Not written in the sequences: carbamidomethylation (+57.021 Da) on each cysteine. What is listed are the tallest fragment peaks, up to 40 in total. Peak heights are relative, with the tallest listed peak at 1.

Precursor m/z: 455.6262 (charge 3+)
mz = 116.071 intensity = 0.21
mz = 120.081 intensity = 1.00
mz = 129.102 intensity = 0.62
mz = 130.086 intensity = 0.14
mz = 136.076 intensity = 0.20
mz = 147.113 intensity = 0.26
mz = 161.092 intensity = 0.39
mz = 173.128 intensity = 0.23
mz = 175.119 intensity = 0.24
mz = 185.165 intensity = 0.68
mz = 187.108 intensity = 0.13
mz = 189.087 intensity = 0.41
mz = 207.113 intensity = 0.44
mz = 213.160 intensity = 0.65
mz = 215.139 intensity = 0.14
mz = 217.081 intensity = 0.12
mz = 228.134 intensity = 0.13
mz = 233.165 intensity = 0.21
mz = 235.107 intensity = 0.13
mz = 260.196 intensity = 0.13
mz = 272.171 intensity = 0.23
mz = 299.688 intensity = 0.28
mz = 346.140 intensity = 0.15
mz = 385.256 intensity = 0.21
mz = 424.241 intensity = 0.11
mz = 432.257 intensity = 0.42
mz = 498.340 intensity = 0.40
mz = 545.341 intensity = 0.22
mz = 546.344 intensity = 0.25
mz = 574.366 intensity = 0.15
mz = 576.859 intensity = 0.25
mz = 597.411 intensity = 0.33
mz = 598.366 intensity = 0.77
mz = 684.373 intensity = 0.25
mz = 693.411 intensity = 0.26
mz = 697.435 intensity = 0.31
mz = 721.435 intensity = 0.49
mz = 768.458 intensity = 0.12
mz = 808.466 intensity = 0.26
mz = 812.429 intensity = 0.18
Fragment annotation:
| m/z | ion |
|---|---|
| 175.119 | y1 +R |
| 272.171 | y2 +P |
| 385.256 | y3 +I |
| 498.340 | y4 +I |
| 597.411 | y5 +V |
| 576.859 | y10++ |
| 213.160 | b2 +VI |
| 768.458 | b7 |
| 185.165 | a2 |
Proposed peptide: VIKEGLQVIIPR [99%]
Mods: none | Molecular formula: C63H113N17O16 | Theoretical neutral mass: 1363.8551 Da | Mass error: +1.2 ppm | Matched intensity: 26% | Bond coverage: 6 of 11 | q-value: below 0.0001 | Stretches of unproven order: V1-I2, K3-Q7

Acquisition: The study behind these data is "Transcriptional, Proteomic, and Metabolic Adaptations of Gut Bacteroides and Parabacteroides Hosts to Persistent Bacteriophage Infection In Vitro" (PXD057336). Proteolysis was carried out with trypsin. Acquired on Orbitrap Exploris 480 with HCD.